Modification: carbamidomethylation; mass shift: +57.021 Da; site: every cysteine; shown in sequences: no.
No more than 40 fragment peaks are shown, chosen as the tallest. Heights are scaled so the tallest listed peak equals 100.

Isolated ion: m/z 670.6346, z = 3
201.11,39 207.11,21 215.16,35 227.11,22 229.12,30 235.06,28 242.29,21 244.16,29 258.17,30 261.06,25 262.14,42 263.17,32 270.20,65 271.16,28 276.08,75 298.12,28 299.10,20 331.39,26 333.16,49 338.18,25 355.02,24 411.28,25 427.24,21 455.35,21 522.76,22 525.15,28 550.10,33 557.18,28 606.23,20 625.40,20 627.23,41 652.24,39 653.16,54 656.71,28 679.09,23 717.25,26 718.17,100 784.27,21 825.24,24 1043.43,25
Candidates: {"EGWSDSAIKEVEECGASR": 0.90}
Modifications: only the fixed ones
Formula: C82H128N24O33S
Theoretical neutral mass: 2008.8796 Da
Share of listed intensity explained: 25%
Bond coverage: 5 of 17
Source protein: Aminopyrimidine aminohydrolase (tenA, P25052)
Precursor neutral mass: 2008.882 Da
Identified fragments: 244.16 (y2-H2O) | 262.14 (y2) | 333.16 (y3) | 355.02 (b3-H2O) | 550.10 (y5) | 557.18 (b5-H2O) | 679.09 (y6) | 718.17 (y13²⁺)

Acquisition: Organism of origin: Bacillus subtilis subsp. subtilis NCIB 3610 = ATCC 6051 = DSM 10. Sample conditions: strain: NCIB 3610; material: pellicle biofilm cells; time: 28 h. Proteolysis: trypsin. Fragmentation was done with HCD. Fragments were measured at unit resolution, so match them within 0.5 m/z.